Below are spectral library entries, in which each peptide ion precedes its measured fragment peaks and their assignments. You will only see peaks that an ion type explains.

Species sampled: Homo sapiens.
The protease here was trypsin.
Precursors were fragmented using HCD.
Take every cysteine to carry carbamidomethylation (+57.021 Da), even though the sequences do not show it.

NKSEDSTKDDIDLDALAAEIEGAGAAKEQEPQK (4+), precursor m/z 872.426
pic 129.10 / 1000 "y1-H2O"
pic 201.12 / 230 "internal DI-CO"
pic 226.12 / 757 "b2-NH3"
pic 229.12 / 192 "internal DI"
pic 243.14 / 439 "b2"
pic 272.12 / 337 "internal AAE"
pic 300.15 / 371 "internal LDA"
pic 344.14 / 415 "internal DDI"
pic 372.22 / 938 "y3"
pic 385.21 / 209 "internal LAAE"
pic 483.26 / 212 "y4-H2O"
pic 560.74 / 303 "b10²⁺"
pic 607.31 / 269 "y12²⁺"
pic 671.84 / 207 "y13²⁺"
pic 672.34 / 278 "y13²⁺ M+1"
pic 674.80 / 354 "b12²⁺"
pic 728.38 / 343 "y14²⁺"
pic 758.37 / 278 "y6"
pic 788.85 / 488 "b14²⁺"
pic 824.37 / 344 "b15²⁺"
pic 828.41 / 568 "y16²⁺"
pic 863.93 / 655 "y17²⁺"
pic 880.92 / 238 "b16²⁺"
pic 886.47 / 285 "y7"
pic 920.48 / 295 "y18²⁺"
pic 956.00 / 207 "y19²⁺"
pic 957.50 / 351 "y8"
pic 1013.51 / 289 "y20²⁺"
pic 1085.56 / 670 "y10"
pic 1213.62 / 673 "y12"
pic 1342.66 / 463 "y13"
pic 1455.76 / 301 "y14"
Assignment confidence: 99%

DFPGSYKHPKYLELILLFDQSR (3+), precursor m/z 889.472
pic 175.12 / 51 "y1"
pic 235.11 / 241 "a2"
pic 262.15 / 66 "y2"
pic 263.10 / 58 "b2"
pic 390.21 / 268 "y3"
pic 505.24 / 321 "y4"
pic 533.27 / 111 "internal PGSYK"
pic 652.31 / 1000 "y5"
pic 744.43 / 64 "internal PKYLEL"
pic 765.39 / 790 "y6"
pic 781.89 / 74 "b13²⁺"
pic 782.39 / 80 "b13²⁺ M+1"
pic 802.11 / 129 "y20³⁺"
pic 802.44 / 208 "y20³⁺ M+1"
pic 838.43 / 148 "b14²⁺"
pic 868.00 / 66 "y14²⁺"
pic 878.47 / 720 "y7"
pic 883.80 / 55 "parent-NH3³⁺"
pic 894.97 / 276 "b15²⁺"
pic 914.42 / 189 "b8-H2O"
pic 951.52 / 276 "b16²⁺"
pic 991.56 / 276 "y8"
pic 1008.06 / 213 "b17²⁺"
pic 1104.64 / 140 "y9"
pic 1202.66 / 97 "y20²⁺"
pic 1233.69 / 60 "y10"
Assignment confidence: 99%

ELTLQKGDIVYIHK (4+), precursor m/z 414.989
pic 101.07 / 189 "imm Q"
pic 110.07 / 949 "imm H"
pic 129.10 / 1000 "y1-H2O"
pic 130.09 / 306 "y1-NH3"
pic 136.08 / 760 "imm Y"
pic 147.11 / 515 "y1"
pic 215.14 / 541 "a2"
pic 225.12 / 215 "b2-H2O"
pic 243.13 / 249 "b2"
pic 266.16 / 600 "y2-H2O"
pic 284.17 / 814 "y2"
pic 326.17 / 197 "b3-H2O"
pic 397.26 / 304 "y3"
pic 560.32 / 683 "y4"
pic 585.32 / 267 "b5"
pic 659.39 / 223 "y5"
Assignment confidence: 99%

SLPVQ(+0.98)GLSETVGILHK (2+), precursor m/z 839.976
pic 110.07 / 53 "imm H"
pic 129.10 / 42 "y1-H2O"
pic 147.11 / 38 "y1"
pic 169.13 / 271 "internal PV-CO"
pic 173.13 / 162 "a2"
pic 197.13 / 158 "internal PV"
pic 201.13 / 53 "b2"
pic 266.16 / 34 "y2-H2O"
pic 284.17 / 100 "y2"
pic 298.18 / 78 "b3"
pic 383.19 / 51 "internal PVQ(+0.98)G"
pic 397.26 / 92 "y3"
pic 496.28 / 49 "internal PVQ(+0.98)GL"
pic 567.37 / 84 "y5"
pic 577.34 / 58 "y11²⁺"
pic 583.31 / 35 "b6"
pic 632.86 / 36 "y12-H2O²⁺"
pic 641.86 / 174 "y12²⁺"
pic 691.39 / 100 "y13²⁺"
pic 730.91 / 108 "y14-H2O²⁺"
pic 739.92 / 1000 "y14²⁺"
pic 767.49 / 73 "y7"
pic 896.54 / 47 "y8"
pic 983.56 / 165 "y9"
pic 1096.65 / 81 "y10"
pic 1153.67 / 100 "y11"
pic 1264.70 / 60 "b13-H2O"
pic 1282.71 / 326 "b13"
pic 1381.77 / 69 "y13"
pic 1478.84 / 78 "y14"
Assignment confidence: 99%